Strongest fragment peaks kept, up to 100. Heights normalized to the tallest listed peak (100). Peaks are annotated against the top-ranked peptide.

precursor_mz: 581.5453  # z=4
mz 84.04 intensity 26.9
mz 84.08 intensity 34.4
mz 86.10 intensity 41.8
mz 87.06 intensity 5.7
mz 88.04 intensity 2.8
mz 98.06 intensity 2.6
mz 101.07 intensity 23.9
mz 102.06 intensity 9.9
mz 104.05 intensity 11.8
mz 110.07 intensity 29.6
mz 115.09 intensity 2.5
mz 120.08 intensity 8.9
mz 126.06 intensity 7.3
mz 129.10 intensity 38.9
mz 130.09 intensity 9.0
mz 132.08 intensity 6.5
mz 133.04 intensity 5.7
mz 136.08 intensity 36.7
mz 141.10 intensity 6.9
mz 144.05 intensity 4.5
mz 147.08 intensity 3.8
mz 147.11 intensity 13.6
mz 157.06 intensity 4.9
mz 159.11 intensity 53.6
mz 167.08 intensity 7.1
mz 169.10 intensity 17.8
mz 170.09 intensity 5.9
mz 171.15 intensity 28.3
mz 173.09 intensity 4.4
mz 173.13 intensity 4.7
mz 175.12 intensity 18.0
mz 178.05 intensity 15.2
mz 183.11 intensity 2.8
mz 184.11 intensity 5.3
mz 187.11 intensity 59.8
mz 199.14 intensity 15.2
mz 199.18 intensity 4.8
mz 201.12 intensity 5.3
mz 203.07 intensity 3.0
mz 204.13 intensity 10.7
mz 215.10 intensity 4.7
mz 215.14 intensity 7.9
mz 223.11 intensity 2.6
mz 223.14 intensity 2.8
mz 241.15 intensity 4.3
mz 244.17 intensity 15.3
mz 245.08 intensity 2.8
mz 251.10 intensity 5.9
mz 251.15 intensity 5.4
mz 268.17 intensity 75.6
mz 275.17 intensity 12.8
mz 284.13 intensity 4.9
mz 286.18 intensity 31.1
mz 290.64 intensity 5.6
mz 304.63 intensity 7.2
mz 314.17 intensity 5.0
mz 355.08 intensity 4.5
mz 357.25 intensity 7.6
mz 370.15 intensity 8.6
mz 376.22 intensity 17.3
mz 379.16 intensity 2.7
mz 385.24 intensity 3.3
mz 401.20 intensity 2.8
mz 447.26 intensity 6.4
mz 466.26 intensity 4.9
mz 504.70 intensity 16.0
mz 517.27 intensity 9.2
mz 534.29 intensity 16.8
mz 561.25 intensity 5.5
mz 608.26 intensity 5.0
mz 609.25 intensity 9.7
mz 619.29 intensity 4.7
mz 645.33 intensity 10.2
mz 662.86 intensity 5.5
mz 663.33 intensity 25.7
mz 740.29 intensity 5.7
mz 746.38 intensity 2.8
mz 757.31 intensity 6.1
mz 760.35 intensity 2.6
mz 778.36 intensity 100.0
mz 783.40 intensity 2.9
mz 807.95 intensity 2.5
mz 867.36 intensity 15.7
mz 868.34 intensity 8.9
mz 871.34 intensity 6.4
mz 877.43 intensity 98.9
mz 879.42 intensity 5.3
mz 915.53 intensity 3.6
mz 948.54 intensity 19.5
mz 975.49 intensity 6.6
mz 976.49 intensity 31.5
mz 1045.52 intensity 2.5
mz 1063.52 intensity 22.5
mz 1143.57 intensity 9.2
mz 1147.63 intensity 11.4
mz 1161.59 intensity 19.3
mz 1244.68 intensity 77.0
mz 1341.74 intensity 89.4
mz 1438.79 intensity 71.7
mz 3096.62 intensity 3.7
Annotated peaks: none made
Best match: not identified
Observed mass: 2322.152 Da

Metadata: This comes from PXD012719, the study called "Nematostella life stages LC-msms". The sample was obtained from Nematostella vectensis. Digestion of the proteins employed trypsin. Acquisition instrument: Q Exactive. The peak lists were processed by MaxQuant, which moves fragments of known charge to their 1+ m/z.